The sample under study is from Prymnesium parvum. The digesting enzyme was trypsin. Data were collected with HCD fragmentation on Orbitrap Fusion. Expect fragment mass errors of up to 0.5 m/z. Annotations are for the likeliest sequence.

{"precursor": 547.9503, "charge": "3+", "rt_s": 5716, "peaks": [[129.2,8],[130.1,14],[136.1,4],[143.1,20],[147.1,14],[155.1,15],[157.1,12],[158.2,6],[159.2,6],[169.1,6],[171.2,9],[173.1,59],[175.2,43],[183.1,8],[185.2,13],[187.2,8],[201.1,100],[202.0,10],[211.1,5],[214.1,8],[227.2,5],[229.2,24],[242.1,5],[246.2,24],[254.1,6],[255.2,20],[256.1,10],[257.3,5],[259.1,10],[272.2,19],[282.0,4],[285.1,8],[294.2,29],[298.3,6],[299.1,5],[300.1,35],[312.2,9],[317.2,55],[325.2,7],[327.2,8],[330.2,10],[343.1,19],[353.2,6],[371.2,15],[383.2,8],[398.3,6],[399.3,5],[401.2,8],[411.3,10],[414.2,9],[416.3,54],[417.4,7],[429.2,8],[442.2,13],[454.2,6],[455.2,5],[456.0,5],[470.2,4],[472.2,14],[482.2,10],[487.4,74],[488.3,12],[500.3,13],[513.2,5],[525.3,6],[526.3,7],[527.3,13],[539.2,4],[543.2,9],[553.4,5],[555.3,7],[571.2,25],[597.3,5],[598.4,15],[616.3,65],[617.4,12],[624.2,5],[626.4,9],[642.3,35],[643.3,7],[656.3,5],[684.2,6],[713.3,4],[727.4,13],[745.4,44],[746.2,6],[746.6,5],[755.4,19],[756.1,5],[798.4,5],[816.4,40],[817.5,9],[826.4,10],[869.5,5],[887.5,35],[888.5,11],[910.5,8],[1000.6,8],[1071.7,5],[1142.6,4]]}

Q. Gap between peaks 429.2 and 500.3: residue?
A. Subtraction gives 71.1, which matches the residue mass of alanine (A) (71.0).

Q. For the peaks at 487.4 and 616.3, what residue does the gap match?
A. The gap equals 128.9 and corresponds to glutamate (E), which has a residue mass of 129.0.

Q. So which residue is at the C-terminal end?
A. Arginine, i.e. R.

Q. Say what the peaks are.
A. 175.2 is y1 +R | 246.2 is y2 +A | 317.2 is y3 +A | 416.3 is y4 +V | 487.4 is y5 +A | 616.3 is y6 +E | 745.4 is y7 +E | 816.4 is y8 +A | 887.5 is y9 +A | 1000.6 is y10 +L | 1071.7 is y11 +A | 1142.6 is y12 +A | 201.1 is b2 +AE | 300.1 is b3 +V | 429.2 is b4 +E | 500.3 is b5 +A | 571.2 is b6 +A | 642.3 is b7 +A | 755.4 is b8 +L | 826.4 is b9 +A | 157.1 is y1-H2O | 229.2 is y2-NH3 | 398.3 is y4-H2O | 727.4 is y7-H2O | 527.3 is y11-H2O^2+ | 183.1 is b2-H2O | 411.3 is b4-H2O | 482.2 is b5-H2O | 173.1 is a2 | 272.2 is a3 | 401.2 is a4 | 598.4 is y6-H2O or y13-H2O^2+ | 417.4 is y4 13C | 488.3 is y5 13C | 617.4 is y6 13C | 643.3 is b7 13C | 746.2 is y7 13C | 817.5 is y8 13C | 888.5 is y9 13C

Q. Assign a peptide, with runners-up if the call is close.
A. AEVEAAALAAEEAVAAR
Conf.: 99%
Not ruled out: n/a

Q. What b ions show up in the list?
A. b2, b3, b4, b5, b6, b7, b8 and b9.

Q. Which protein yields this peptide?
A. protochlorophyllide reductase (AB1Y20_004743, A0AB34IZP1), residues 496 to 512.

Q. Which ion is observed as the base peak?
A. At m/z 201.1: b2, corresponding to the first 2 residues (AE), charge 1+.

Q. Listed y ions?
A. y1, y2, y3, y4, y5, y6, y7, y8, y9, y10, y11 and y12.